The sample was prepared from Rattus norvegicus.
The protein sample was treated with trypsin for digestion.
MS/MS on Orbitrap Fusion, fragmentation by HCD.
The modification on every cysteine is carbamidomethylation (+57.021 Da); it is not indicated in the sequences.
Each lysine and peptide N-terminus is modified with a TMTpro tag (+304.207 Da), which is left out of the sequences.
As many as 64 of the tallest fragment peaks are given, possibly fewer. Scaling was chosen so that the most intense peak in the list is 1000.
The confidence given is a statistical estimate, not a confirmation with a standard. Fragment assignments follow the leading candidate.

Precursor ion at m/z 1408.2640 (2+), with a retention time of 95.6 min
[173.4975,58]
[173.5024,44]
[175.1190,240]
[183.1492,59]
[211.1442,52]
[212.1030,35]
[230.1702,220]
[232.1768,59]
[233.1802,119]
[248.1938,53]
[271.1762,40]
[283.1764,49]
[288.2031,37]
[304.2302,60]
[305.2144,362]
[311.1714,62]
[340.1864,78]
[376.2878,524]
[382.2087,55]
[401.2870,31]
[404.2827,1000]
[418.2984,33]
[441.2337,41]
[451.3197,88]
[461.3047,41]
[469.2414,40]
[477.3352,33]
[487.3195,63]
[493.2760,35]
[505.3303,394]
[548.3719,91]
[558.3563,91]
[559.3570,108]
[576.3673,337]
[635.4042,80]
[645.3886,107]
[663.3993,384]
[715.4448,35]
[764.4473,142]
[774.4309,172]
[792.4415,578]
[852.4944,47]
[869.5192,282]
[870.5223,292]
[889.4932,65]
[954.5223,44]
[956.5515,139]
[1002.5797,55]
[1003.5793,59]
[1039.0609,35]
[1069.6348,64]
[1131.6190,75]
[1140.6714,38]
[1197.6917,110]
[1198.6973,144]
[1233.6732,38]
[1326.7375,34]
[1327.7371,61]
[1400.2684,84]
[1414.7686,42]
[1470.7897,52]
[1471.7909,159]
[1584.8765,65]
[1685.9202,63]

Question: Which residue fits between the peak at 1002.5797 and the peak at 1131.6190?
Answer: A difference of 129.0393 is observed; it matches glutamate (E), residue mass 129.0426.

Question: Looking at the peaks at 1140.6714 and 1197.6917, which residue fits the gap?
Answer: Difference 57.0203, in line with glycine (G) (residue mass 57.0215).

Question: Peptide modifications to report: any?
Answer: Modifications to report: none.

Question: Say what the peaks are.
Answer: 175.1190 [y1 +R], 288.2031 [y2 +L], 401.2870 [y3 +L], 559.3570 [y5 +AS], 715.4448 [y7 +GV], 869.5192 [y9 +PG], 956.5515 [y10 +S], 1069.6348 [y11 +L], 1140.6714 [y12 +A], 1197.6917 [y13 +G], 1326.7375 [y14 +E], 1470.7897 [y16 +GS], 404.2827 [b1 +V], 505.3303 [b2 +T], 576.3673 [b3 +A], 663.3993 [b4 +S], 792.4415 [b5 +E], 889.4932 [b6 +P], 1002.5797 [b7 +L], 1131.6190 [b8 +E], 271.1762 [y2-NH3], 852.4944 [y9-NH3], 487.3195 [b2-H2O], 558.3563 [b3-H2O], 645.3886 [b4-H2O], 774.4309 [b5-H2O], 1327.7371 [b10-H2O], 1471.7909 [b12-H2O], 376.2878 [a1], 477.3352 [a2], 548.3719 [a3], 635.4042 [a4], 764.4473 [a5], 183.1492 [int. PL-CO], 211.1442 [int. PL], 212.1030 [int. PGG], 311.1714 [int. PGGV], 340.1864 [int. EPL], 382.2087 [int. PGGVA], 441.2337 [int. PLET], 469.2414 [int. PGGVAS], 305.2144 [whole tag], 870.5223 [y9 iso1], 1003.5793 [b7 iso1], 1198.6973 [y13 iso1]

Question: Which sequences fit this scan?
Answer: VTASEPLETLGSEGALSPGGVASLLR
Estimated confidence: fairly high, 90%

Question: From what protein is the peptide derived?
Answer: Complement C4 (C4, P08649), residues 975 to 1000 (shared; other genes: 1).

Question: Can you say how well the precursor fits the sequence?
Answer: Error -5.9 ppm vs. calculated m/z 1408.2722.

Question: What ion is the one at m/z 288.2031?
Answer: You are looking at y2 at m/z 288.2031, which corresponds to the last 2 residues (LR), charge 1+.

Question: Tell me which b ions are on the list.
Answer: b1, b2, b3, b4, b5, b6, b7 and b8.